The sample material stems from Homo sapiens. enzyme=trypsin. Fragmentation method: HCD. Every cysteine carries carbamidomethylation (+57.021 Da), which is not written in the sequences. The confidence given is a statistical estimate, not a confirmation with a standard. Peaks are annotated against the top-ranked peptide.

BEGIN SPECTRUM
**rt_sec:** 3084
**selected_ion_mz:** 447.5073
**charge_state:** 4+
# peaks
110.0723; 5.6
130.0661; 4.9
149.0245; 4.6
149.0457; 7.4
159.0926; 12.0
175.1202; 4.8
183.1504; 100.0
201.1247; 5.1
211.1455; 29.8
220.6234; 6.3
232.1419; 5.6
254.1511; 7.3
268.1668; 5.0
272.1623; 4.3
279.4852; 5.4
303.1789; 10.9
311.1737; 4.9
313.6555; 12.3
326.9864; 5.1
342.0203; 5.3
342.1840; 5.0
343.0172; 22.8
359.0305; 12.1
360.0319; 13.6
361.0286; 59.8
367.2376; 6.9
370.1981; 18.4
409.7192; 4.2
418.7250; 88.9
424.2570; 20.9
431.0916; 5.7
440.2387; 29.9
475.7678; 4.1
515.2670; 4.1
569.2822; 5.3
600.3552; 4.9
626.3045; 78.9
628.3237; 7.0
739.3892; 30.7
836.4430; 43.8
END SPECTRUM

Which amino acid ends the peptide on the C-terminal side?
Arginine, symbol R.

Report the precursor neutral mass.
Using (m/z − 1.00728) × 4, the mass is 1786.000 Da.

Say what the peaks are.
ion	m/z
imm. H	110.0723
imm. W	159.0926
y_1	175.1202
internal-LP-CO	183.1504
internal-SL	201.1247
internal-LP	211.1455
y_4++	220.6234
y_2	232.1419
internal-SLA-H2O	254.1511
internal-GLP	268.1668
internal-SLA	272.1623
y_8+++	279.4852
y_3	303.1789
y_6++	313.6555
y_7++	370.1981
y_8-H2O++	409.7192
y_8++	418.7250
y_4	440.2387
y_5	569.2822
y_6	626.3045
y_7	739.3892
y_8	836.4430

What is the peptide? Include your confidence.
WSLALGLPLPLGEHAGR [almost certain]

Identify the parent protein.
Enhancer of mRNA-decapping protein 3 (EDC3, Q96F86), residues 457 to 473.